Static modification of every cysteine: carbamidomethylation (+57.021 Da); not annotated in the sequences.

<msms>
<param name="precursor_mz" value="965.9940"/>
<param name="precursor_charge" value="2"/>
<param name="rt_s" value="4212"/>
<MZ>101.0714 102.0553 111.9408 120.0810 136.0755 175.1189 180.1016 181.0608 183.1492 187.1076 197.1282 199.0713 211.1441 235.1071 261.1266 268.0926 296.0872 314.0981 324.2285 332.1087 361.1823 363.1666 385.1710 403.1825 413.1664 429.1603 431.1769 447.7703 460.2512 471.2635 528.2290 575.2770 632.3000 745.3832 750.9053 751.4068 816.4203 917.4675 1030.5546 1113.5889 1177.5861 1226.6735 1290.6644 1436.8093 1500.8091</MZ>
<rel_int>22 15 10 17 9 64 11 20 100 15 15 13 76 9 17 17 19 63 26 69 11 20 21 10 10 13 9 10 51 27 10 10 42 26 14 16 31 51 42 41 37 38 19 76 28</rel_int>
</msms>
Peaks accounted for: {"175.1189": "y1+", "361.1823": "y3+", "460.2512": "y4+", "575.2770": "y5+", "632.3000": "y6+", "745.3832": "y7+", "816.4203": "y8+", "917.4675": "y9+", "1030.5546": "y10+", "1177.5861": "y11+", "1290.6644": "y12+", "1500.8091": "y14+", "750.9053": "y14++", "332.1087": "b3+", "431.1769": "b4+", "528.2290": "b5+", "1113.5889": "y11-CH4SO+", "1226.6735": "y12-CH4SO+", "1436.8093": "y14-CH4SO+", "199.0713": "b2-H2O+", "314.0981": "b3-H2O+", "413.1664": "b4-H2O+", "102.0553": "a1+", "403.1825": "a4+", "183.1492": "internal-PI-CO", "197.1282": "internal-VP", "211.1441": "internal-PI", "261.1266": "internal-IM[Oxidation]", "324.2285": "internal-PII", "471.2635": "internal-PIIM[Oxidation]", "751.4068": "y14++ isotope"}
Peptide: ESDVPIIM[Oxidation]LTALGDVADR
Confidence: secure
Could also be: none
Mods: oxidation on M8
Elemental formula: C82H139N21O30S
Calculated monoisotopic mass: 1929.9717 Da
Precursor mass error: +0.9 ppm
Explained intensity: 83%
Bond coverage: 14 of 17
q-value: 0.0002
Observed mass: 1929.973 Da

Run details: The origin of the sample is Synechococcus elongatus PCC 7942 = FACHB-805. Conditions of this sample: strain: PCC 7942; material: isolated thylakoid membranes; genotype: wild type; medium: BG11; treatment: growth light (40 µmol photons m-2 s-1); time: 14 days. The digesting enzyme was trypsin. Spectra were acquired on Q Exactive.